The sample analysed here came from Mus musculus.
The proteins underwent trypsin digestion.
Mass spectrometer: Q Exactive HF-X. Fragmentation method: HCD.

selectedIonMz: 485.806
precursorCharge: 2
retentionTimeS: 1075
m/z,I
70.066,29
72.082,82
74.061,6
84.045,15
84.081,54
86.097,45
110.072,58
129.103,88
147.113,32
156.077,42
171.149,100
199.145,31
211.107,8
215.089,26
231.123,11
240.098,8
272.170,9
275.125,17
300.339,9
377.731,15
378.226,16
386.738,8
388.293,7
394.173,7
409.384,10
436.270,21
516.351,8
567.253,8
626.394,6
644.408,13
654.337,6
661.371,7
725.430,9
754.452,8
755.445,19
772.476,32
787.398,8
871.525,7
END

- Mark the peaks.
  147.113 is y1, 388.293 is y3, 516.351 is y4, 644.408 is y5, 772.476 is y6, 386.738 is y6++, 871.525 is y7, 436.270 is y7++, 199.145 is b2, 129.103 is y1-H2O, 755.445 is y6-NH3, 378.226 is y6-NH3++, 171.149 is a2, 72.082 is imm. V, 84.045 is imm. Q-NH3, 84.081 is imm. K-NH3, 86.097 is imm. L/I

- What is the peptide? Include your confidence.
  1. VVQQQKLK [high, 99%]

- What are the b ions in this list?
  b2.

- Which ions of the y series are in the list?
  y1, y3, y4, y5, y6 and y7.

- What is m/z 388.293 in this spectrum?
  You are looking at y3 at m/z 388.293, which corresponds to the last 3 residues (KLK), charge 1+.